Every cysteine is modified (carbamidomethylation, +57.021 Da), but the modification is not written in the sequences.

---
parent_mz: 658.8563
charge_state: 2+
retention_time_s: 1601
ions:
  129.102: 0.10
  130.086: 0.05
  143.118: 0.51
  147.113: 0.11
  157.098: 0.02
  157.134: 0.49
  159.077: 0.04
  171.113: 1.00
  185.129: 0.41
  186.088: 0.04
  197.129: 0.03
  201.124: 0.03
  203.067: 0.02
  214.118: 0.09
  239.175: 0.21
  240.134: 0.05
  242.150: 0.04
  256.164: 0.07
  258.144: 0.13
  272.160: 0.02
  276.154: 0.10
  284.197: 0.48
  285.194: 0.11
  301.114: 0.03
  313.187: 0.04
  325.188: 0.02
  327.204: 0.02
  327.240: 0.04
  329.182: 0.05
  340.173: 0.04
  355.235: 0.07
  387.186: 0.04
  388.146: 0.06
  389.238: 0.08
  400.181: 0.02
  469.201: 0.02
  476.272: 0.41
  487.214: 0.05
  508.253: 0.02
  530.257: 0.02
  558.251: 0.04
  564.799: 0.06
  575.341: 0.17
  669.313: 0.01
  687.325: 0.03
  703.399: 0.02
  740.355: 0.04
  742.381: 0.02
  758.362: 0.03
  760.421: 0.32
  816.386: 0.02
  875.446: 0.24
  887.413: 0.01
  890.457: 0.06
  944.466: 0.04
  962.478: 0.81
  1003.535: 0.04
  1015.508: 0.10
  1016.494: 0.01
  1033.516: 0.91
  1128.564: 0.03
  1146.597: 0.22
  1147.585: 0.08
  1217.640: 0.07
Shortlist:
#1 VAIASDGQVSLEK (0.99)
Monoisotopic mass: 1315.6983 Da | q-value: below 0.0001 | Protein: ATP-dependent protease subunit HslV (hslV, Q1D802) | Protein positions: 16-28 | Residues the ladder does not order: none
Fragment matches:
| m/z | ion |
|---|---|
| 129.10 | y1-18 |
| 130.09 | y1-17 |
| 143.12 | a2 |
| 147.11 | y1 |
| 157.13 | AI-28 internal |
| 159.08 | AS internal |
| 171.11 | b2 |
| 185.13 | AI internal |
| 186.09 | GQ internal |
| 201.12 | SL internal |
| 203.07 | SD internal |
| 256.16 | AIA internal |
| 258.14 | y2-18 |
| 272.16 | IAS internal |
| 276.15 | y2 |
| 284.20 | b3 |
| 301.11 | DGQ internal |
| 327.24 | a4 |
| 355.24 | b4 |
| 387.19 | IASD internal |
| 388.15 | SDGQ internal |
| 389.24 | y3 |
| 400.18 | DGQV internal |
| 476.27 | y4 |
| 508.25 | y10-18^2+ |
| 564.80 | y11-18^2+ |
| 575.34 | y5 |
| 703.40 | y6 |
| 742.38 | b8 |
| 760.42 | y7 |
| 875.45 | y8 |
| 944.47 | y9-18 |
| 962.48 | y9 |
| 1015.51 | y10-18 |
| 1016.49 | y10-17 |
| 1033.52 | y10 |
| 1146.60 | y11 |
| 1217.64 | y12 |

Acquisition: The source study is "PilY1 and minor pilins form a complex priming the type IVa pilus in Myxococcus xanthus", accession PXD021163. The origin of the sample is Myxococcus xanthus DK 1622. Recorded for this sample: strain: DK1622 derivative. The peptides result from digestion with trypsin. Data were collected on Q Exactive.